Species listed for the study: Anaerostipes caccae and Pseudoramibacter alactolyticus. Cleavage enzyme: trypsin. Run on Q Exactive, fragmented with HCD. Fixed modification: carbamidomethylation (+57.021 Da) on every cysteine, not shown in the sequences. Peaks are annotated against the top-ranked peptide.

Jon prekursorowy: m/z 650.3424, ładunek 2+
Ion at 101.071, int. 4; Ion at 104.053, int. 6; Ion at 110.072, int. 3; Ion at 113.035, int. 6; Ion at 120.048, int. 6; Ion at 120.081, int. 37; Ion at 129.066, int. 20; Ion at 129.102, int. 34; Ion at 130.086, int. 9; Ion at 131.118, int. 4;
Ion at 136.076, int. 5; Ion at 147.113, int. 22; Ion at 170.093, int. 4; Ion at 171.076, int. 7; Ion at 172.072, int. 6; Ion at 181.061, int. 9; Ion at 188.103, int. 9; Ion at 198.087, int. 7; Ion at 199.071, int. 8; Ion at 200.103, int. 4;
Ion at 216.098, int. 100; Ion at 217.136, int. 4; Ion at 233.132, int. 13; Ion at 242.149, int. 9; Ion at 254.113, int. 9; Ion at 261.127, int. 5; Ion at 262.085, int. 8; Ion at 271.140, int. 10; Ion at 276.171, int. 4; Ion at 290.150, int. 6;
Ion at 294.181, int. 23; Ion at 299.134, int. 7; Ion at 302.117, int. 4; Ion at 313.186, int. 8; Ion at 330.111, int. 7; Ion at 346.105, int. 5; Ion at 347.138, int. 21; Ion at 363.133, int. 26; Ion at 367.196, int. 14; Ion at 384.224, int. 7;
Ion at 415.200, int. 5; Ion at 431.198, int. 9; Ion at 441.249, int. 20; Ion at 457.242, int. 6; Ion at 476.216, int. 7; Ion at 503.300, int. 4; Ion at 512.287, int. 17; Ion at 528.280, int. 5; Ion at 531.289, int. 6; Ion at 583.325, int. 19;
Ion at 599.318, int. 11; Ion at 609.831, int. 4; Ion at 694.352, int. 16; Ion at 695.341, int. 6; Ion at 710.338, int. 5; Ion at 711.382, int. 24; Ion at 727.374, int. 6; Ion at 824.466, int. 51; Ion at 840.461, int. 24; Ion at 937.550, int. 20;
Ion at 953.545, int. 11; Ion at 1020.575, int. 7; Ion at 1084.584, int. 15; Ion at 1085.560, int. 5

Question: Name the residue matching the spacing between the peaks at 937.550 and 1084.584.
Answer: Gap of 147.034 observed, consistent with residue mass 147.035 for methionine (M) with oxidation.

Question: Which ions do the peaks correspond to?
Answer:
147.113,y(1)
294.181,y(2)
441.249,y(3)
512.287,y(4)
583.325,y(5)
711.382,y(6)
824.466,y(7)
937.550,y(8)
1084.584,y(9)
216.098,b(2)
363.133,b(3)
476.216,b(4)
129.102,y(1)-H2O
130.086,y(1)-NH3
276.171,y(2)-H2O
694.352,y(6)-NH3
198.087,b(2)-H2O
199.071,b(2)-NH3
299.134,b(3)-CH4SO
346.105,b(3)-NH3
188.103,a(2)
200.103,QA internal
233.132,M[Oxidation]I-CO internal
242.149,LQ internal
261.127,M[Oxidation]I internal
262.085,NM[Oxidation] internal
271.140,QAA internal
290.150,AAF internal
313.186,LQA internal
384.224,LQAA internal
101.071,Imm-Q
104.053,Imm-M
120.081,Imm-F

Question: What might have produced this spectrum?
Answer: TNM[Oxidation]ILQAAFFK
Match confidence: 0.99

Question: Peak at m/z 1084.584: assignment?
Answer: The ion y(9) accounts for m/z 1084.584: the last 9 residues (MILQAAFFK), charge 1+.